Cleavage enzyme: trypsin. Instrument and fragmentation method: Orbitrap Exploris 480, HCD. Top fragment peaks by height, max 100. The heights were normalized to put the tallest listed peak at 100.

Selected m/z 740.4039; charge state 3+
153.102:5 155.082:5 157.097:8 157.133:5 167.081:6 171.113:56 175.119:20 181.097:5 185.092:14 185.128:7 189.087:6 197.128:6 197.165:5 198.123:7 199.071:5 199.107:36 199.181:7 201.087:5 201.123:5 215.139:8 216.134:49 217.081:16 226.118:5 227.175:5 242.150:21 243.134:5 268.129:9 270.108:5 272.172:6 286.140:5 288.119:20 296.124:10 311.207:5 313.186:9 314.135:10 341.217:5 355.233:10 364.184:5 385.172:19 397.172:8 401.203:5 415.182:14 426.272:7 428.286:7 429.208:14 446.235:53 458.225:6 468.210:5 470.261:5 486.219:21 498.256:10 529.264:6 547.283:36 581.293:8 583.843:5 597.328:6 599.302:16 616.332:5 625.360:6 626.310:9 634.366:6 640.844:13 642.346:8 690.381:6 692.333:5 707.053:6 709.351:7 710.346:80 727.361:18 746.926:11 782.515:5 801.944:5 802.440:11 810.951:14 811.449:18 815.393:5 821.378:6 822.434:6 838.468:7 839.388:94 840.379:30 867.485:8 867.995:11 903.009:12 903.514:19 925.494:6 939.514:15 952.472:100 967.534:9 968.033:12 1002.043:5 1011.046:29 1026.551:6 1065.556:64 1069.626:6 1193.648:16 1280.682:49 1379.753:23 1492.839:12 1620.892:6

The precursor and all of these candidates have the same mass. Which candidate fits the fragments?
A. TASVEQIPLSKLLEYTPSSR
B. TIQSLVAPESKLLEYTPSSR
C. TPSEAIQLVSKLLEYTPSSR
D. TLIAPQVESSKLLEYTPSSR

C

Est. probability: 0.99
Assigned peaks: y1 at 175.119; y4 at 446.235; y5 at 547.283; y6 at 710.346; y7 at 839.388; y8 at 952.472; y9 at 1065.556; y10 at 1193.648; y10²⁺ at 597.328; y11 at 1280.682; y11²⁺ at 640.844; y12 at 1379.753; y12²⁺ at 690.381; y13 at 1492.839; y13²⁺ at 746.926; y14 at 1620.892; y14²⁺ at 810.951; y15²⁺ at 867.485; y16²⁺ at 903.009; y17²⁺ at 967.534; y18²⁺ at 1011.046; b2 at 199.107; b3 at 286.140; b4 at 415.182; b5 at 486.219; b6 at 599.302; b7 at 727.361; b9 at 939.514; b10 at 1026.551; b12²⁺ at 634.366; y4-NH3 at 429.208; y6-H2O at 692.333; y7-H2O at 821.378; y14-H2O²⁺ at 801.944; y14-NH3²⁺ at 802.440; y18-H2O²⁺ at 1002.043; b2-H2O at 181.097; b3-H2O at 268.129; b4-H2O at 397.172; b5-H2O at 468.210; b6-H2O at 581.293; b7-H2O at 709.351; b8-H2O at 822.434; b12-H2O²⁺ at 625.360; a2 at 171.113; a5 at 458.225; int PS-CO at 157.097; int AI-CO at 157.133; int PS-H2O at 167.081; int PS at 185.092; int AI at 185.128; int SE-CO at 189.087; int SK-H2O at 198.123; int SE-H2O at 199.071; int LL-CO at 199.181; int EA at 201.087; int LE-CO at 215.139; int SK at 216.134; int SE at 217.081; int LL at 227.175; int IQ at 242.150; int LE at 243.134; int SEA-H2O at 270.108; int SEA at 288.119; int PSE-H2O at 296.124; int AIQ at 313.186; int PSE at 314.135; int QLV at 341.217; int IQL at 355.233; int PSEA at 385.172; int SEAI at 401.203; int AIQL at 426.272; int LVSK at 428.286; int PSEAI at 498.256; int PSEAIQ at 626.310; y14²⁺+i at 811.449; y15²⁺+i at 867.995; y16²⁺+i at 903.514; y17²⁺+i at 968.033